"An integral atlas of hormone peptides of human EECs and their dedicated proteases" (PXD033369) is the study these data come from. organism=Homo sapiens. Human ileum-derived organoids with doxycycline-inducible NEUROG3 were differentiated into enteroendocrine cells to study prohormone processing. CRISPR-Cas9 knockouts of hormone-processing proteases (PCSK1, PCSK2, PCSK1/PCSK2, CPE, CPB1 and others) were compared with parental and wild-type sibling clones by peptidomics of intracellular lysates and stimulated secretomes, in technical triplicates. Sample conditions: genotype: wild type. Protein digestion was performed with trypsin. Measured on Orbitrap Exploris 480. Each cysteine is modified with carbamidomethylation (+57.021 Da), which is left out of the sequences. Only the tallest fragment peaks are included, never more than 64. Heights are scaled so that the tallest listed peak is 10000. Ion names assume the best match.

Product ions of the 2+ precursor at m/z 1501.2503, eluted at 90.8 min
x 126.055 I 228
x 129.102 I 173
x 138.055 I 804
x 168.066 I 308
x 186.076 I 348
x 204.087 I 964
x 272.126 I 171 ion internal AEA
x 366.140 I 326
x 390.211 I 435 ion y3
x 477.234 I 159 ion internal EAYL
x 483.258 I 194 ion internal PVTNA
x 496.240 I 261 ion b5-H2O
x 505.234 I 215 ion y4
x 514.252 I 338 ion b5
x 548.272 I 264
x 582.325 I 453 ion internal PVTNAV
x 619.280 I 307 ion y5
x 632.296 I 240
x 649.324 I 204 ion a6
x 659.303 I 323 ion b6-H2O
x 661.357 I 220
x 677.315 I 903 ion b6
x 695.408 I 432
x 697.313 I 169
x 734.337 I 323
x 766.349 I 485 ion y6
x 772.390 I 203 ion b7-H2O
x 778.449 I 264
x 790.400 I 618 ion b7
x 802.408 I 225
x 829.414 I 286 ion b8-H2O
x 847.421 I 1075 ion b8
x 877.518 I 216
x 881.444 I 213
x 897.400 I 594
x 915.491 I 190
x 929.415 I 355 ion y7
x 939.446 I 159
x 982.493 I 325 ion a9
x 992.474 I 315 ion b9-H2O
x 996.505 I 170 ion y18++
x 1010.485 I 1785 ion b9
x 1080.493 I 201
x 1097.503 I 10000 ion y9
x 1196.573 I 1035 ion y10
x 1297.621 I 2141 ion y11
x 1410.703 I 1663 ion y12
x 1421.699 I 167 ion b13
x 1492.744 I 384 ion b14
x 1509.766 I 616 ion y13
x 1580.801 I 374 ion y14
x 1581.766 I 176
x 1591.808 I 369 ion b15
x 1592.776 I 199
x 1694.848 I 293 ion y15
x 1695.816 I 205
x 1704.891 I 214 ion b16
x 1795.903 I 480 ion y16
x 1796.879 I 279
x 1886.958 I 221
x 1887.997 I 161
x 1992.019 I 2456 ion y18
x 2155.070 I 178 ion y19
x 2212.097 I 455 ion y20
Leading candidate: EIAEAYLGYPVTNAVITVPAYFNDSQR
Certainty: 0.99
Next best: none found
Modifications: none; Formula: C137H205N33O43; Precursor mass error: -0.3 ppm; Share of listed intensity explained: 79%; Backbone bonds with an ion: 18 of 26; Source protein: Heat shock 70 kDa protein 1A (HSPA1A, P0DMV8); Organism: Homo sapiens; Precursor neutral mass: 3000.486 Da; Order not shown by the fragments: E1-A5, P10-V11, P19-A20, S25-R27